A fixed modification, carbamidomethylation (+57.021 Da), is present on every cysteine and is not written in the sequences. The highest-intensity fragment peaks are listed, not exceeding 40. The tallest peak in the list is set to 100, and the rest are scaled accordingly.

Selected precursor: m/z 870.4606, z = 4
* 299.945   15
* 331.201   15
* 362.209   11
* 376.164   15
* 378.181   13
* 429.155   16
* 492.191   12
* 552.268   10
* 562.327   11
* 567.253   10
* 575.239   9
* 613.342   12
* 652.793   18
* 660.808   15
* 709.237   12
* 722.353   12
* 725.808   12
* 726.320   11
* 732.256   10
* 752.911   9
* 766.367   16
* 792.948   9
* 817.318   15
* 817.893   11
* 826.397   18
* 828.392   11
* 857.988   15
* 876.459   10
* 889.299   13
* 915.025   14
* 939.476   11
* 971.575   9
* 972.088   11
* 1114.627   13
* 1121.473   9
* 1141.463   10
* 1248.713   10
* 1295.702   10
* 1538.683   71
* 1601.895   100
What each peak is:
- 1248.713: y11+
- 752.911: y14++ +AAN
- 1601.895: y15+ +P
- 857.988: y16++ +I
- 1114.627: y21++
- 362.209: b3+ +YVV
- 562.327: b5+ +IS
- 722.353: b6+ +C
- 1538.683: b14+
- 792.948: y15-NH3++
Ranked matches: {"YVVISCGNQETSEALLIPAANPTAKPVVFHPR": 0.90}
Formula: C156H248N42O46S | Monoisotopic mass: 3477.8079 Da | Explained intensity: 41% | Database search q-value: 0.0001 | Protein: Protease II PtrB (ptrB, A0A0H3C724) | Residues: 279-310 | Organism: Caulobacter vibrioides | Precursor neutral mass: 3477.813 Da | Order taken from the database: Y1-V3, I4-S5, G7-T11, S12-A14, A19-N21, P22-R32

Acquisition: The analysed material came from Caulobacter vibrioides NA1000. Conditions of this sample: strain: NA1000; medium: PYE. Cleavage enzyme: trypsin. Note that the instrument was timsTOF Pro.